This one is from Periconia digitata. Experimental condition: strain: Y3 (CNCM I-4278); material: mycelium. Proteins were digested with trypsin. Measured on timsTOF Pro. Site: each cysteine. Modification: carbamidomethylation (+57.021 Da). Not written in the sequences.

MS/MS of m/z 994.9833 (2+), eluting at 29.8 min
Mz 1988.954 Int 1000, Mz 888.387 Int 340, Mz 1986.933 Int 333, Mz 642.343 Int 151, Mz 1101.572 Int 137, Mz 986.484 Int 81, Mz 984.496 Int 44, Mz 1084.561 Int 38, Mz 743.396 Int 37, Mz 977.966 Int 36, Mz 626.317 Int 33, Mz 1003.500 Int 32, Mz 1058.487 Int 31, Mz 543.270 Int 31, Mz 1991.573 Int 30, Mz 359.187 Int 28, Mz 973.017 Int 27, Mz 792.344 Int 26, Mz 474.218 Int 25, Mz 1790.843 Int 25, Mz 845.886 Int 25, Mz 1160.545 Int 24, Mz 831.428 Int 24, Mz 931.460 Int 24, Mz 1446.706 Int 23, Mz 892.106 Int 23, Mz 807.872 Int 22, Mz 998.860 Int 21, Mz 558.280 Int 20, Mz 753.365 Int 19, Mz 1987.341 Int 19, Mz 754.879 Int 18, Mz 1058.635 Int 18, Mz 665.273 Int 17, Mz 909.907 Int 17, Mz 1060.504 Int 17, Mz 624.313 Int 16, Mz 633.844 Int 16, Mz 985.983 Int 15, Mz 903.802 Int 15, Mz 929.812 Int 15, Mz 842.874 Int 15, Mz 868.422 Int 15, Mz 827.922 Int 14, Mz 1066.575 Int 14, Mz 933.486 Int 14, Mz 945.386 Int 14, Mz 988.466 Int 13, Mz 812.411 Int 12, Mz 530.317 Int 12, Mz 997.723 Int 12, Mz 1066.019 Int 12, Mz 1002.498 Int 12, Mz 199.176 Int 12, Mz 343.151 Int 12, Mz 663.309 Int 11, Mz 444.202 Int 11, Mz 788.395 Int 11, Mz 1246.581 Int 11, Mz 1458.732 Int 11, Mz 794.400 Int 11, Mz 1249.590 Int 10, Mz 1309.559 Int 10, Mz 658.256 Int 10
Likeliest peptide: SLVDQVTSTAVPESTDPDK [good]
Formula: C83H137N21O35
Mass error: -3.3 ppm
Bonds covered: 8 of 18
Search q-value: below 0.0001
Taxon: Periconia digitata
Stretches of unproven order: S1-Q5, S8-T9, P12-T15, P17-K19
Fragment ions:
359.187,y3
474.218,y4
543.270,b5
642.343,b6
743.396,b7
812.411,b8-18
888.387,y8
931.460,b9
984.496,b10-18
985.983,prec-18^2+
986.484,prec-17^2+
1002.498,b10
1058.487,y10
1084.561,b11-17
1101.572,b11
1246.581,y12
1446.706,y14
1988.954,prec